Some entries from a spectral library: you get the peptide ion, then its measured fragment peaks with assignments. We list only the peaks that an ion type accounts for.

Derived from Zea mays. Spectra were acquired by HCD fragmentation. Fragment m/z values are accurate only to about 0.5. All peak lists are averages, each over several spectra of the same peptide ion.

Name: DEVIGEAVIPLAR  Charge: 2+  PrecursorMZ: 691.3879
175.1	9	y1
217.1	18	a2
229.2	4	y2-NH3
245.1	70	b2
316.2	4	a3
344.2	41	b3
439.3	9	b4-H2O or y4-NH3
456.4	37	y4
457.3	10	b4
569.5	25	y5
570.4	7	y5+i
668.5	25	y6
669.5	8	y6+i
714.4	5	b7
739.6	36	y7
740.6	9	y7+i
868.6	17	y8
869.6	5	y8+i
925.6	100	y9
1038.7	42	y10
1039.7	14	y10+i
1137.8	3	y11
Conf.: 0.99

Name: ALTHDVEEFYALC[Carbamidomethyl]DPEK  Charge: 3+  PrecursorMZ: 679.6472
136.0	100	imm. Y
147.2	11	y1
185.1	12	b2
276.2	15	y2
373.3	82	y3
374.2	13	y3+i
488.3	17	y4
521.9	8	b9²⁺
538.4	20	b5
609.4	8	a6
637.4	23	b6
648.4	51	y5
649.4	13	y5+i
761.5	57	y6
762.5	21	y6+i
766.5	25	b7
767.5	9	b7+i
832.5	83	y7
833.5	29	y7+i
877.5	8	b8-H2O
895.5	73	b8
896.5	21	b8+i
995.5	28	y8
996.6	14	y8+i
1042.5	56	b9
1043.5	21	b9+i
Conf.: 0.99

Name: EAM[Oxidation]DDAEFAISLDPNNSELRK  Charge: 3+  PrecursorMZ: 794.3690
129.3	12	y1-H2O
147.1	9	y1
173.2	15	a2
201.1	19	b2
330.2	41	b3-H2O
348.2	12	b3
445.3	13	b4-H2O
479.4	48	y8²⁺
560.3	27	b5-H2O
631.3	13	b6-H2O
632.5	9	y5
637.0	26	y11²⁺
693.6	11	y12²⁺
728.9	12	y13²⁺
746.6	13	y6
760.3	11	b7-H2O
802.7	18	y14²⁺
867.2	11	y15²⁺
902.8	13	y16²⁺
940.6	8	y8-NH3
957.6	100	y8
958.6	40	y8+i
1017.8	10	y18²⁺
1072.6	27	y9
1073.7	12	y9+i
1185.7	12	y10
1272.8	32	y11
1273.8	16	y11+i
1385.9	9	y12
Conf.: 0.99

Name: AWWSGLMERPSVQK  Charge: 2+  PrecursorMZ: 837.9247
240.2	6	b2-H2O
258.1	83	b2
374.3	5	y3
444.3	13	b3
558.4	18	y5
616.5	13	y11²⁺
709.6	69	y12²⁺
826.5	4	y7-NH3
843.6	25	y7
844.6	10	y7+i
957.6	9	y8-NH3
974.6	48	y8
975.6	19	y8+i
1087.7	19	y9
1088.7	9	y9+i
1117.6	13	b9
1118.6	8	b9+i
1144.7	62	y10
1145.7	25	y10+i
1213.7	8	y11-H2O
1214.7	11	b10
1231.7	100	y11
1232.7	51	y11+i
1372.8	11	a12
1400.8	16	b12
1401.8	9	b12+i
1417.8	48	y12
1418.8	29	y12+i
1528.9	7	b13
1529.9	6	b13+i
Conf.: 0.99